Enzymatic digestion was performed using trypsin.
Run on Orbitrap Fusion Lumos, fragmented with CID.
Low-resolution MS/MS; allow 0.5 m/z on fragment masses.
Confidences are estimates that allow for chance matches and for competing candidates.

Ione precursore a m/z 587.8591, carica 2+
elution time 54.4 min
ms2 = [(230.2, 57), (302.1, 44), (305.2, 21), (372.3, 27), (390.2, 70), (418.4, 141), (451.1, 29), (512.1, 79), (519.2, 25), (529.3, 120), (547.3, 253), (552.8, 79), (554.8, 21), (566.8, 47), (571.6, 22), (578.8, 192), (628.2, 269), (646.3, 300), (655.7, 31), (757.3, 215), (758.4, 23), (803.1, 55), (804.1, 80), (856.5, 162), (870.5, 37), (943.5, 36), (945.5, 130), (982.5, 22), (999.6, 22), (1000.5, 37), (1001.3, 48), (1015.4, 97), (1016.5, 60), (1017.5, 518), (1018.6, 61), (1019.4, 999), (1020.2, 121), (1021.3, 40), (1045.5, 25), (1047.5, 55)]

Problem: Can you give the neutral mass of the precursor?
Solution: Result 1173.704 Da; calc: (m/z − 1.00728) × 2.

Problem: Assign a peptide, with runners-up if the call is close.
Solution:
* (tmtpro)-IEVPISGR (0.99)

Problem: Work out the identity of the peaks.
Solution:
302.1: y3-NH3
390.2: a1
418.4: b1
529.3: y5 or b2-H2O
547.3: b2
578.8: prec-H2O^2
628.2: y6 or b3-H2O
646.3: b3
757.3: y7
758.4: y7+i
856.5: b5
943.5: b6
982.5: b7-H2O
1000.5: b7